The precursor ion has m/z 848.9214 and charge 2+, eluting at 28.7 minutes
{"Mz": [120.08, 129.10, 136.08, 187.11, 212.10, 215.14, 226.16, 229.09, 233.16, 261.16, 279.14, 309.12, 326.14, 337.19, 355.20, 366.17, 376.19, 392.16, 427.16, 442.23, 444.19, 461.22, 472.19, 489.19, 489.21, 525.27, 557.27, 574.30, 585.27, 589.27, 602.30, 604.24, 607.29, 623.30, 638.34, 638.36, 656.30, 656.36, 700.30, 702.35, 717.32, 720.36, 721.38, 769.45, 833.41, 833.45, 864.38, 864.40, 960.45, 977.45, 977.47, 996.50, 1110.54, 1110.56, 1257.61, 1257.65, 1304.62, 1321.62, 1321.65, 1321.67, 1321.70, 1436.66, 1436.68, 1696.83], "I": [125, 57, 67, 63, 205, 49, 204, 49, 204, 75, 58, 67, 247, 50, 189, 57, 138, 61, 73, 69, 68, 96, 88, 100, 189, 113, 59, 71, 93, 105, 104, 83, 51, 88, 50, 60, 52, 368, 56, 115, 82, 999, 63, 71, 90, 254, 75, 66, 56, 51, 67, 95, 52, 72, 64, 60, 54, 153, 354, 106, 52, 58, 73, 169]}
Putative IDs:
1. IFDPNNYLPKESM(ox)L - high
Explained intensity: 71% | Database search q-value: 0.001 | From protein: Apolipoprotein B-100 (APOB, P04114) | Species: Homo sapiens | Neutral mass: 1695.828 Da | Order not fixed by the main ion series: I1-F2, P4-N5, K10-E11, M13-L14
Fragment annotation: 720.36: y6, 656.36: y6-CH4SO, 1321.65: y11, 833.45: y7, 326.14: internal-PNN, 212.10: internal-PN, 233.16: a2, 226.16: internal-PK, 489.21: internal-PNNY, 355.20: internal-PKE, 1696.83: precursor, 376.19: b3, 120.08: immonium F, 702.35: y6-H2O, 589.27: internal-PKESM(ox), 602.30: internal-PNNYL, 996.50: y8, 623.30: y5, 864.38: b7, 261.16: b2, 1436.68: y12, 769.45: y7-CH4SO, 442.23: internal-PKES, 977.47: b8, 136.08: immonium Y, 392.16: internal-NNY, 1257.65: y11-CH4SO, 279.14: y2, 366.17: y3, 960.45: b8-NH3, 1304.62: y11-NH3, 1110.54: y9, 337.19: internal-PKE-H2O, 229.09: internal-NN, 215.14: y2-CH4SO

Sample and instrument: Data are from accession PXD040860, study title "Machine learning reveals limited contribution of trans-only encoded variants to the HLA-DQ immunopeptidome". The analysed material came from Homo sapiens. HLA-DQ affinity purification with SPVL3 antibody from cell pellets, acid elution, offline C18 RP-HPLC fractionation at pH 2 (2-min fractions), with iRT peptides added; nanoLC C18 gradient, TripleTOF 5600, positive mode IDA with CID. Sample conditions: run type: fraction series; strain: IHW09072; material: HLA-homozygous B lymphoblastoid cells; medium: RPMI with 15% fetal bovine serum and sodium pyruvate; extract: HLA-DQ-bound peptides (SPVL3 antibody affinity eluate); fraction: RP-HPLC fraction 24. Protease digestion: not performed. MS used: TripleTOF 5600.